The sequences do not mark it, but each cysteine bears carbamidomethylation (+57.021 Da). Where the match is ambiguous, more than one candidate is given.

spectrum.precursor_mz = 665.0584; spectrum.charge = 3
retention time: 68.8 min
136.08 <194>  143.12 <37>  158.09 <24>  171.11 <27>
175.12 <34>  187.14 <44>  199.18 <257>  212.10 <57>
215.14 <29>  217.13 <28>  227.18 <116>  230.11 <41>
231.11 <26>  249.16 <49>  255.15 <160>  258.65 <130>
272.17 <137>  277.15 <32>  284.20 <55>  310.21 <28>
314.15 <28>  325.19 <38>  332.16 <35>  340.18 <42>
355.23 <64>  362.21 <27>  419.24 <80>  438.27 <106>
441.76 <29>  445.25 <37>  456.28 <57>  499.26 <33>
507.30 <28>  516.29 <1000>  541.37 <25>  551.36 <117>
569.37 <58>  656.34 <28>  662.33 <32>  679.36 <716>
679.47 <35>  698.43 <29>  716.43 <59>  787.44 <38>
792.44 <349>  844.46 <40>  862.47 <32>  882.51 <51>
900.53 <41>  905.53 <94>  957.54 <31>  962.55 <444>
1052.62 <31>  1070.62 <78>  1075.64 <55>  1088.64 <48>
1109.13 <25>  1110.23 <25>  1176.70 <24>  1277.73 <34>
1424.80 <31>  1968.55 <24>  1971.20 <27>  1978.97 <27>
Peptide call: LIQTIFTTIGLLYPFPR
Assignment confidence: confident
Mods: none
Formula: C98H153N21O23
Precursor error: +4.3 ppm
Explained intensity: 87%
Bond coverage: 14 of 16
From protein: Tenascin (Tnc, Q80YX1)
Species: Mus musculus
Residues whose order the peaks leave open: none
Peak annotations:
136.08	imm. Y
143.12	int IG-CO
158.09	y1-NH3
171.11	int IG
175.12	y1
187.14	int TI-CO
199.18	a2
212.10	int QT-H2O
215.14	int TI
227.18	b2
230.11	int QT
249.16	int LY-CO
255.15	y2-NH3
258.65	y4^2
272.17	y2
277.15	int LY
284.20	int IGL
340.18	y5^2
355.23	b3
362.21	int TIF
419.24	y3
438.27	b4-H2O
456.28	b4
516.29	y4
541.37	a5
551.36	b5-H2O
569.37	b5
662.33	y5-NH3
679.36	y5
698.43	b6-H2O
716.43	b6
792.44	y6
900.53	b8-H2O
905.53	y7
962.55	y8
1070.62	b10-H2O
1075.64	y9
1088.64	b10
1277.73	y11
1424.80	y12

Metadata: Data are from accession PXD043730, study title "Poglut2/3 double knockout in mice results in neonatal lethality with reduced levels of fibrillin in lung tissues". Sample organism: Mus musculus. Peptides were generated by digestion with trypsin. Mass spectrometer Q Exactive, fragmentation HCD.